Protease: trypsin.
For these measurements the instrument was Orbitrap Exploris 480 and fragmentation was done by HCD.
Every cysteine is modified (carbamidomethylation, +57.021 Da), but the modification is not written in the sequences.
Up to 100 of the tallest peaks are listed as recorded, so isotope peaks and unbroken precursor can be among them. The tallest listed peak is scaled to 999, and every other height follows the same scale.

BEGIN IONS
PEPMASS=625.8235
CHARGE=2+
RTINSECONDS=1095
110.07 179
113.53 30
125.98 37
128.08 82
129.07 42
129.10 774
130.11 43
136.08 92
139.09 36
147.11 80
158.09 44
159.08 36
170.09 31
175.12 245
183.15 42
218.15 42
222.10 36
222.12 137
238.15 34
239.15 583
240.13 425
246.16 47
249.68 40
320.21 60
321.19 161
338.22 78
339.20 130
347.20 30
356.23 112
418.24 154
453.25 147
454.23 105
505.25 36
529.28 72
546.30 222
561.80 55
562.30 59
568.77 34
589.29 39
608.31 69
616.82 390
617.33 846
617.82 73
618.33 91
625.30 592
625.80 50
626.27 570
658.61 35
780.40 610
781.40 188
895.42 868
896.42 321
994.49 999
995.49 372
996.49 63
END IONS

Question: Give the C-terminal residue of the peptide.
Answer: Arginine, symbol R.

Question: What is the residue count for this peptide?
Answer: Its length is 11 residues.

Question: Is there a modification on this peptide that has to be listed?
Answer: No.

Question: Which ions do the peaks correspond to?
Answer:
y1: 175.12
y2: 246.16
y3: 347.20
y4: 418.24
y5: 546.30
y6: 617.33
y7: 780.40
y8: 895.42
y9: 994.49
y10++: 561.80
b3: 356.23
y1-NH3: 158.09
y5-NH3: 529.28
b2-H2O: 239.15
b2-NH3: 240.13
b3-H2O: 338.22
b3-NH3: 339.20
b4-H2O: 453.25
b4-NH3: 454.23
parent-H2O++: 616.82
Y immonium: 136.08
y10++ isotope: 562.30
y6 isotope: 618.33
y7 isotope: 781.40
y8 isotope: 896.42
y9 isotope: 995.49
y9 2nd isotope: 996.49

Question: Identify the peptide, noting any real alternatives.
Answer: QKVDYAQATAR
Conf.: 99%
Close rivals: none

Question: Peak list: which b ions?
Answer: b3.

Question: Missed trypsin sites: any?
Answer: Cleavage did not occur after K2; the total is 1.

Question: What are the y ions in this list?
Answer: y1, y2, y3, y4, y5, y6, y7, y8, y9 and y10.

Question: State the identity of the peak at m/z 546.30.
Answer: You are looking at y5 at m/z 546.30, which corresponds to the last 5 residues (QATAR), charge 1+.